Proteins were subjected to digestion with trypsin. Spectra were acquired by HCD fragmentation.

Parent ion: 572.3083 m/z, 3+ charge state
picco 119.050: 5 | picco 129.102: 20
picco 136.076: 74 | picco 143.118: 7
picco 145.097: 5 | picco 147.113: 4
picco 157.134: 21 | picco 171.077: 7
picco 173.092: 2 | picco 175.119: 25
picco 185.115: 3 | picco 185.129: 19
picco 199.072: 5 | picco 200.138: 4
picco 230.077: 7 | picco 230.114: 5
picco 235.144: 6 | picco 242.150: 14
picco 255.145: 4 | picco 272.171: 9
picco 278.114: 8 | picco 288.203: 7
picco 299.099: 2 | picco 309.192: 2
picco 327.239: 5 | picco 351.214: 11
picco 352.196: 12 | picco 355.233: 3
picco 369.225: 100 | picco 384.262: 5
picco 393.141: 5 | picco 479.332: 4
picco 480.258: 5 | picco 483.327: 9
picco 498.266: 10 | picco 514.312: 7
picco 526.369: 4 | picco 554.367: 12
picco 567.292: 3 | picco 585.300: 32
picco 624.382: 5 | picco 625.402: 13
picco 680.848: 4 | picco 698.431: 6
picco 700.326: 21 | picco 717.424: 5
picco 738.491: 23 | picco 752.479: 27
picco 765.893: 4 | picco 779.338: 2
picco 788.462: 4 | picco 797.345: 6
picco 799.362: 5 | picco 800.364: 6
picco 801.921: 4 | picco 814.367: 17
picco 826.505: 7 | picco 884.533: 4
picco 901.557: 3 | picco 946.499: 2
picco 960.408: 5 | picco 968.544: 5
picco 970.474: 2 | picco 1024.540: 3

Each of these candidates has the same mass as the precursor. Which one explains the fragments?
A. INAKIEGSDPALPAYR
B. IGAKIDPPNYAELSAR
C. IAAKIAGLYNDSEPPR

The answer is C.

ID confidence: 99%
Explained peaks: {"369.23": "y3", "136.08": "Y immonium", "585.30": "y5", "175.12": "y1", "738.49": "b8", "700.33": "y6", "157.13": "a2", "185.13": "b2", "814.37": "y7", "242.15": "internal-IAG", "625.40": "b7", "352.20": "y3-NH3", "351.21": "y3-H2O", "498.27": "y4", "272.17": "y2", "278.11": "internal-YN", "230.08": "internal-ND", "797.35": "y7-NH3", "393.14": "internal-YND", "960.41": "y8-NH3", "384.26": "b4", "480.26": "y4-H2O", "255.15": "y2-NH3", "884.53": "b9-NH3", "479.33": "b5-H2O", "765.89": "y14^2+", "200.14": "internal-AK", "185.12": "y3^2+", "355.23": "internal-IAGL", "901.56": "b9", "567.29": "y5-H2O"}